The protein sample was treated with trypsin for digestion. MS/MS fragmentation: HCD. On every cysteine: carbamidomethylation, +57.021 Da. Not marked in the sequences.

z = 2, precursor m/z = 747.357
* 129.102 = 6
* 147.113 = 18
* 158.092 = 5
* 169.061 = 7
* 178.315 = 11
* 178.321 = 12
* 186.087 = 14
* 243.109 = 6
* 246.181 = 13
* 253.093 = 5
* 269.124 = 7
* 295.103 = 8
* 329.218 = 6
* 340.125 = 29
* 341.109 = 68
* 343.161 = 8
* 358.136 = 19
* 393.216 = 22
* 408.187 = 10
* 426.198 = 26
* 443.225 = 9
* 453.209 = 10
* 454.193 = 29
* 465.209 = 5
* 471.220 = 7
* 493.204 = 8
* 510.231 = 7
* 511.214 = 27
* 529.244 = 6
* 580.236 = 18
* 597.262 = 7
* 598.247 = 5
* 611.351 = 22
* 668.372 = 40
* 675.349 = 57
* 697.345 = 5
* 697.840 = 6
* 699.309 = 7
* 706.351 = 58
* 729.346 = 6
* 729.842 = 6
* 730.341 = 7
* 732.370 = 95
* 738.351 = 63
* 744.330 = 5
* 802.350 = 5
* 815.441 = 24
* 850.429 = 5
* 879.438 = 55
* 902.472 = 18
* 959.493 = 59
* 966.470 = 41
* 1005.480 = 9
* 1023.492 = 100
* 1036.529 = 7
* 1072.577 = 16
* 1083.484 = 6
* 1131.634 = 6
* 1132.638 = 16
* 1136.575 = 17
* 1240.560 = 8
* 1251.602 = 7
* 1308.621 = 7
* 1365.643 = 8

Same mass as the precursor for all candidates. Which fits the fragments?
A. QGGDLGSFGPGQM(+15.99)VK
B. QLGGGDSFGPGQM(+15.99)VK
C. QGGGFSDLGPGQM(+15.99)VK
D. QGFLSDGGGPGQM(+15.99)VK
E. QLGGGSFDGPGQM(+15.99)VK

A

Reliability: 99%
Fragment annotation: 147.113 [y1 +K], 246.181 [y2 +V], 393.216 [y3 +M(+15.99)], 675.349 [y6 +PGQ], 732.370 [y7 +G], 879.438 [y8 +F], 966.470 [y9 +S], 1023.492 [y10 +G], 1136.575 [y11 +L], 1251.602 [y12 +D], 1308.621 [y13 +G], 1365.643 [y14 +G], 186.087 [b2 +QG], 243.109 [b3 +G], 358.136 [b4 +D], 471.220 [b5 +L], 129.102 [y1-H2O], 329.218 [y3-CH4SO], 611.351 [y6-CH4SO], 668.372 [y7-CH4SO], 815.441 [y8-CH4SO], 902.472 [y9-CH4SO], 959.493 [y10-CH4SO], 1005.480 [y10-H2O], 1072.577 [y11-CH4SO], 169.061 [b2-NH3], 340.125 [b4-H2O], 341.109 [b4-NH3], 453.209 [b5-H2O], 454.193 [b5-NH3], 510.231 [b6-H2O], 511.214 [b6-NH3], 597.262 [b7-H2O], 598.247 [b7-NH3], 744.330 [b8-H2O], 1083.484 [b12-H2O], 158.092 [a2], 443.225 [a5], 738.351 [precursor-H2O^2+], 343.161 [internal GGDL], 529.244 [internal PGQM(+15.99)V]